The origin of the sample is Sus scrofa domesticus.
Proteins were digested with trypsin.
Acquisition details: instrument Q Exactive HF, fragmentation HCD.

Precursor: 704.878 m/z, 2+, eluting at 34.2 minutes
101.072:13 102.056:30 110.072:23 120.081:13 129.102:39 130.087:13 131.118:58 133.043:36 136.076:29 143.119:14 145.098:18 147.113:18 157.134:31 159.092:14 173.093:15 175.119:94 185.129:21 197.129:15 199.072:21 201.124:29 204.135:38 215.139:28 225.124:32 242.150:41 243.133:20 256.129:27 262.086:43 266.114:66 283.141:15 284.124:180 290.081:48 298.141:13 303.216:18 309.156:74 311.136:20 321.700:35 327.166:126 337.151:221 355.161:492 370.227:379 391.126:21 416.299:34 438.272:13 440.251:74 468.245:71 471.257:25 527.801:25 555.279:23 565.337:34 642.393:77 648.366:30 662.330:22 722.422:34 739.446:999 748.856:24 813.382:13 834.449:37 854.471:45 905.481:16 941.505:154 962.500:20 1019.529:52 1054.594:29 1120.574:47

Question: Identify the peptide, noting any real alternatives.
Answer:
1) [Gln->pyro-Glu]-QATAISDPPELKR | 99%

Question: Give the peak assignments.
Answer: 739.446: y6, 355.161: b4, 370.227: y6^2, 337.151: b4-18, 284.124: b3, 941.505: y8, 327.166: a4, 175.119: y1, 642.393: y5, 440.251: a5, 468.245: b5, 266.114: b3-18, 854.471: y7, 416.299: y3, 722.422: y6-17, 565.337: int. PPELK, 225.124: int. EL-18, 157.134: int. AI-28, 102.056: imm. E, 201.124: int. IS, 1054.594: y9, 215.139: int. EL-28, 256.129: a3, 527.801: y9^2, 471.257: y8^2, 555.279: b6, 185.129: int. AI, 243.133: int. EL, 145.098: int. AT-28, 303.216: y2, 173.093: int. AT, 101.072: imm. Q

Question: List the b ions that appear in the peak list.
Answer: b3, b4, b5 and b6.

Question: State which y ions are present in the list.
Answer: y1, y2, y3, y5, y6, y7, y8 and y9.

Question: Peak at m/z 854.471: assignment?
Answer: Peak m/z 854.471 -> y7: the last 7 residues (DPPELKR), charge 1+.

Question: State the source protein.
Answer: Nebulette (NEBL, A0A8D1UAW1), residues 693 to 705 (shared; other genes: 17).